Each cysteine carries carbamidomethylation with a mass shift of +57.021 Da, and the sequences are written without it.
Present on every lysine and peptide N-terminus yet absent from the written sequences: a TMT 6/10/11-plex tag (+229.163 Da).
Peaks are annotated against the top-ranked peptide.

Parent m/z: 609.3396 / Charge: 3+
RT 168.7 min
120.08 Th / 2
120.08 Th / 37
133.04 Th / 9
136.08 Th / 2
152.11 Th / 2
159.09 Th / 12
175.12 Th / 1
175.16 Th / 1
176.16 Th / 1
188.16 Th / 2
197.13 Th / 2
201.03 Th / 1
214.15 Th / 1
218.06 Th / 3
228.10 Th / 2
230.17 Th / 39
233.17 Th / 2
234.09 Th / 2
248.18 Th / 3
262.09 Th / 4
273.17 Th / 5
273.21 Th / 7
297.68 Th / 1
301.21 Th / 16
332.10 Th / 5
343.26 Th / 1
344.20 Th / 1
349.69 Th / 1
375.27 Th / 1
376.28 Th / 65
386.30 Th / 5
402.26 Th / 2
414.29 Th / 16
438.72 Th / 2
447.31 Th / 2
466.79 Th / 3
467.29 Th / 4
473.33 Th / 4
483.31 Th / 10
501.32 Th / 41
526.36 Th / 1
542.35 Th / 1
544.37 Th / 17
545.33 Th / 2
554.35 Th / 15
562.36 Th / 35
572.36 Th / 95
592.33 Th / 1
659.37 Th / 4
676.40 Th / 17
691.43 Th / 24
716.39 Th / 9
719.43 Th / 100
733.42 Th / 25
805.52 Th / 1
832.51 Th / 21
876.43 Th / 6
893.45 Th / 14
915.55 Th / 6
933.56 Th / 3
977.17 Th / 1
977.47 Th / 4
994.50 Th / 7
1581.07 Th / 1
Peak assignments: 120.08 -> imm(F); 133.04 -> imm(C(cam)); 159.09 -> imm(W); 218.06 -> int. CG; 230.17 -> cleaved tag; 234.09 -> int. TC-CO; 262.09 -> int. TC; 273.17 -> y2-NH3^2; 273.21 -> a1; 301.21 -> b1; 332.10 -> int. CGN; 376.28 -> y1; 386.30 -> a2; 414.29 -> b2; 438.72 -> y5-NH3^2; 473.33 -> a3; 483.31 -> b3-H2O; 501.32 -> b3; 544.37 -> a4; 545.33 -> y2-NH3; 554.35 -> b4-H2O; 562.36 -> y2; 572.36 -> b4; 659.37 -> y3-NH3; 676.40 -> y3; 691.43 -> a5; 716.39 -> y4-NH3; 719.43 -> b5; 733.42 -> y4; 832.51 -> b6; 876.43 -> y5-NH3; 893.45 -> y5; 915.55 -> b7-H2O; 933.56 -> b7; 977.47 -> y6-NH3; 994.50 -> y6
Peptide call: ALSAFLTCGNWK
Reliability: 99%
Modifications: only the fixed ones
Calculated monoisotopic mass: 1824.9962 Da
Explained intensity: 94%
Backbone bonds with an ion: 11 of 11
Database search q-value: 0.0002
Precursor neutral mass: 1824.997 Da
Stretches of unproven order: none

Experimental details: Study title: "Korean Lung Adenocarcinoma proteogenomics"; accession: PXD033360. The sample is from Homo sapiens. Experimental condition: material: lung tissue; clinical group: never-smoker lung adenocarcinoma without EGFR or ALK alteration; extract: tryptic peptides, high-pH reversed-phase fraction, global proteome; fraction: 9. The digestion used trypsin. Instrument: Q Exactive (fragmentation by HCD).